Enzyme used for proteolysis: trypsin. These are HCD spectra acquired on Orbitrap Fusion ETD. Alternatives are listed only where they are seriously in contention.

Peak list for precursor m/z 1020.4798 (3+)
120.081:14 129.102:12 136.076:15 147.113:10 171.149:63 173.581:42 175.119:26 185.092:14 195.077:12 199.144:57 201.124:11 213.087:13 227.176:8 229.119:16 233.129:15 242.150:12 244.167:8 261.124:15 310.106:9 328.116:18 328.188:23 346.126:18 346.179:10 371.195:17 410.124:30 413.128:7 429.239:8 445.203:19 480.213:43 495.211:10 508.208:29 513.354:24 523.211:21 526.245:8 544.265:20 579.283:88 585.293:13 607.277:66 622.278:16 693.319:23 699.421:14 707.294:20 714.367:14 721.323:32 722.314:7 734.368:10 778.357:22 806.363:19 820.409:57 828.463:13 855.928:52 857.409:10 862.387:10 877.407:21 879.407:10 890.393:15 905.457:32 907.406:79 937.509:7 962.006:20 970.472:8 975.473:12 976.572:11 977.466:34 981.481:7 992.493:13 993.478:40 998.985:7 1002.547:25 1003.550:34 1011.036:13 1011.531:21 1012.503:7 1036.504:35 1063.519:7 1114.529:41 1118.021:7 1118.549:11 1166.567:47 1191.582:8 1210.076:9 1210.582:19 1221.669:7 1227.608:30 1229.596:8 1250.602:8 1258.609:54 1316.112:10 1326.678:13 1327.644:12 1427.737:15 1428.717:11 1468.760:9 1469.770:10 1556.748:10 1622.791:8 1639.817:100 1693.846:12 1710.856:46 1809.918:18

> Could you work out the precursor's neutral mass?
Neutral mass = 3 × (m/z − 1.00728) = 3058.418 Da.

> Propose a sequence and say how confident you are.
{"VVETDPSPYC[Methylthio]IVAPDTVIHC[Methylthio]EGEPIKR": "99%"}

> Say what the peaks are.
- 175.119: y1
- 513.354: y4
- 699.421: y6
- 828.463: y7
- 977.466: y8
- 1114.529: y9
- 1227.608: y10
- 1326.678: y11
- 1427.737: y12
- 714.367: y12²⁺
- 1639.817: y14
- 820.409: y14²⁺
- 1710.856: y15
- 855.928: y15²⁺
- 1809.918: y16
- 905.457: y16²⁺
- 962.006: y17²⁺
- 1036.504: y18²⁺
- 1118.021: y19²⁺
- 1166.567: y20²⁺
- 1210.076: y21²⁺
- 1258.609: y22²⁺
- 1316.112: y23²⁺
- 199.144: b2
- 328.188: b3
- 429.239: b4
- 544.265: b5
- 1210.582: y10-NH3
- 1622.791: y14-NH3
- 1693.846: y15-NH3
- 526.245: b5-H2O
- 970.472: b9-H2O
- 171.149: a2
- 185.092: PS internal
- 201.124: TV internal
- 213.087: DP internal
- 229.119: VE internal
- 233.129: PY-CO internal
- 261.124: PY internal
- 328.116: ETD-H2O internal
- 346.126: ETD internal
- 410.124: PYC[Methylthio] internal
- 523.211: PYC[Methylthio]I internal
- 622.278: PYC[Methylthio]IV internal
- 693.319: PYC[Methylthio]IVA internal
- 707.294: PSPYC[Methylthio]I internal
- 136.076: imm Y

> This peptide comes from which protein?
Transitional endoplasmic reticulum ATPase (Vcp, Q01853), residues 165 to 191.

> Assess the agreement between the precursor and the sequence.
The deviation from the calculated m/z of 1020.4830 is -3.2 ppm.

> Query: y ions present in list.
y1, y4, y6, y7, y8, y9, y10, y11, y12, y14, y15, y16, y17, y18, y19, y20, y21, y22 and y23.